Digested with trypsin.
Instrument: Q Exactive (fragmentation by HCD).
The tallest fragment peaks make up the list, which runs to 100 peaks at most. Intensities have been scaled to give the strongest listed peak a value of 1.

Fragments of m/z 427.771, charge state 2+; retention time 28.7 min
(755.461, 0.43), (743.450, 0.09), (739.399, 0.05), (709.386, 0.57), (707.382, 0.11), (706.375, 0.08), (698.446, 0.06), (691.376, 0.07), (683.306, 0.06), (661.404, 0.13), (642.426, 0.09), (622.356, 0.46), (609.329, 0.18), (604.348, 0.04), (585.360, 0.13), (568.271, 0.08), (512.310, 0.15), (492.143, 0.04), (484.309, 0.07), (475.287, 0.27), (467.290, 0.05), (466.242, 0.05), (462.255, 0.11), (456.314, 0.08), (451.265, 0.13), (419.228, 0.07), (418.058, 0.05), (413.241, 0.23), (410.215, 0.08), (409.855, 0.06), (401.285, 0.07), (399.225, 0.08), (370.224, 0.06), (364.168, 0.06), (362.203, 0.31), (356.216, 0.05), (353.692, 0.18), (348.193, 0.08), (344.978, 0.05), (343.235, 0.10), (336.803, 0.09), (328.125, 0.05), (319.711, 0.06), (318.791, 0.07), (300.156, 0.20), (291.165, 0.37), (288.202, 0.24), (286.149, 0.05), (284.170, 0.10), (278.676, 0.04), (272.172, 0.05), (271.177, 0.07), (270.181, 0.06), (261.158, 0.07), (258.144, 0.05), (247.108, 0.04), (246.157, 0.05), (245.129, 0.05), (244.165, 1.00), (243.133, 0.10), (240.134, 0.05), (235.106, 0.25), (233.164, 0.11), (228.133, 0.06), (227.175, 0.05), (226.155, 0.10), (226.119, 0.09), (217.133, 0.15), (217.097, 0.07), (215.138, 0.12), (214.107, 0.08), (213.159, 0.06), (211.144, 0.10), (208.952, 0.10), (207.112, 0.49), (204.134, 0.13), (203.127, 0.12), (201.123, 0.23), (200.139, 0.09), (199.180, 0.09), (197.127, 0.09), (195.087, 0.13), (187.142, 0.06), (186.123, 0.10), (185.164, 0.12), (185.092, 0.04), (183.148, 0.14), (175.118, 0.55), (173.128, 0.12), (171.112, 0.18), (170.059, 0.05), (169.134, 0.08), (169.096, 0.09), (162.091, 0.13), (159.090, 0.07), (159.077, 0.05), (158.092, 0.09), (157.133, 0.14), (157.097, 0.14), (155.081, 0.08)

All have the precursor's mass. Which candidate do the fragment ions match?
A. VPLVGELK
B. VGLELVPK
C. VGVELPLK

B

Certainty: 99%
Assignments:
b2: 157.097
y2-H2O: 226.155
y2: 244.165
b3: 270.181
y3: 343.235
b4: 399.225
y4: 456.314
a5: 484.309
b5: 512.310
y5: 585.360
y6: 698.446
y7: 755.461